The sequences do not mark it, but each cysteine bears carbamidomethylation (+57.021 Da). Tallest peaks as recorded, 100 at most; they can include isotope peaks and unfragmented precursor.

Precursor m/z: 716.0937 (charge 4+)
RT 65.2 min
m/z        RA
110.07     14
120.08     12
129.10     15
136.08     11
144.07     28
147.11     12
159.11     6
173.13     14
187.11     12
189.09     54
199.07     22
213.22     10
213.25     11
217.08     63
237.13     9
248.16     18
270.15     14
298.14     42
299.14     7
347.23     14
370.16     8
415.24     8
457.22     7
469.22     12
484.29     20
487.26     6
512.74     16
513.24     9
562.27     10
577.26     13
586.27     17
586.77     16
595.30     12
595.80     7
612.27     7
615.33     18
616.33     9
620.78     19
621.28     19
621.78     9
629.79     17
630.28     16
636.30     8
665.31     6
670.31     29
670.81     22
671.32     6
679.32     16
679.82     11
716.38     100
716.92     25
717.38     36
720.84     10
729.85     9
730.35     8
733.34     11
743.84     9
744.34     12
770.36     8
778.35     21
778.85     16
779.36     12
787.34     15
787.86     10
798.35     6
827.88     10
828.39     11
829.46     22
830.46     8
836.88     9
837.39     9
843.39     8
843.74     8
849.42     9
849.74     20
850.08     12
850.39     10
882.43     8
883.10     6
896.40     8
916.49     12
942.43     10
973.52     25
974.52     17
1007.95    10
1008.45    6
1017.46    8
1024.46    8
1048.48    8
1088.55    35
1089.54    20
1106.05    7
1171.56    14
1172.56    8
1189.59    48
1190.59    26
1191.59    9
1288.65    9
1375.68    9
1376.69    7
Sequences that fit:
1. DTVSSGNHIHYQFSVTDGSLTMHVTK (confidence 99%)
Calculated mass: 2860.3450 Da; Error: +0.2 ppm; Cleavages seen: 17 of 25; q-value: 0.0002; Protein match: Sucrase-isomaltase, intestinal (si, A0AC58HWA7); Protein positions: 826-851
Assigned peaks: immonium H at 110.07; immonium F at 120.08; y1-H2O at 129.10; immonium Y at 136.08; y1 at 147.11; int(VS-CO) at 159.11; int(VS) at 187.11; a2 at 189.09; b2-H2O at 199.07; b2 at 217.08; int(HV) at 237.13; y2 at 248.16; b3-H2O at 298.14; b3-H2O M+1 at 299.14; y3 at 347.23; int(TMH) at 370.16; y7^2 at 415.24; int(TMHV) at 469.22; y4 at 484.29; y9^2 at 487.26; y11^2 at 595.30; y11^2 M+1 at 595.80; y5 at 615.33; y5 M+1 at 616.33; b12^2 at 670.31; b12^2 M+1 at 670.81; b12^2 M+2 at 671.32; b13^2 at 743.84; b13^2 M+1 at 744.34; b14-H2O^2 at 778.35; b14-H2O^2 M+1 at 778.85; b14-H2O^2 M+2 at 779.36; b14^2 at 787.34; b8 at 798.35; b15-H2O^2 at 827.88; b15-H2O^2 M+1 at 828.39; y7 at 829.46; b15^2 at 836.88; b15^2 M+1 at 837.39; y23^3 at 849.42; y23^3 M+1 at 849.74; y23^3 M+2 at 850.08; y24^3 at 882.43; y8 at 916.49; y9 at 973.52; y9 M+1 at 974.52; b19-H2O^2 at 1007.95; b19-H2O^2 M+1 at 1008.45; b10 at 1048.48; y10 at 1088.55; y10 M+1 at 1089.54; y11-H2O at 1171.56; y11-H2O M+1 at 1172.56; y11 at 1189.59; y11 M+1 at 1190.59; y12 at 1288.65; y13 at 1375.68; y13 M+1 at 1376.69

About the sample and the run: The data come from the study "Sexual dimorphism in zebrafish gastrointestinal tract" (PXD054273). Organism(s): Danio rerio. Recorded for this sample: material: gastrointestinal tract. Proteins were subjected to digestion with trypsin. Note that the data were acquired on Q Exactive HF with HCD fragmentation.